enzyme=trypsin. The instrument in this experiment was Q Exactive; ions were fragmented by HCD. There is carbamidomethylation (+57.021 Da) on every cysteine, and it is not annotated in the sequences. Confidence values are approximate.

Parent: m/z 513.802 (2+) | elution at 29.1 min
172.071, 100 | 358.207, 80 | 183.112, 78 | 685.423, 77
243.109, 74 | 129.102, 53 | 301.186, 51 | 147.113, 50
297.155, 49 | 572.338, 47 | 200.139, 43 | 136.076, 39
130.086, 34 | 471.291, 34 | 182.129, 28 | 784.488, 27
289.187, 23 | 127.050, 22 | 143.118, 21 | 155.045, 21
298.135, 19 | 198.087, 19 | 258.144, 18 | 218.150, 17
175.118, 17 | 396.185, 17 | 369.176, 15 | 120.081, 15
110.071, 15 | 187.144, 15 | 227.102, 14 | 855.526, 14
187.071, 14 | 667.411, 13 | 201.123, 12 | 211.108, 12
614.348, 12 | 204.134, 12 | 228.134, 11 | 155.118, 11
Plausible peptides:
* GNAVLTLGPGK (0.99)
Monoisotopic mass: 1025.5869 Da
Explained intensity: 55%
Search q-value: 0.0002
Residues the ladder does not order: G1-N2
Identified fragments: 129.10 -> y1-H2O, 130.09 -> y1-NH3, 147.11 -> y1, 155.05 -> b2-NH3, 172.07 -> b2, 204.13 -> y2, 243.11 -> b3, 301.19 -> y3, 358.21 -> y4, 471.29 -> y5, 572.34 -> y6, 667.41 -> y7-H2O, 685.42 -> y7, 784.49 -> y8, 855.53 -> y9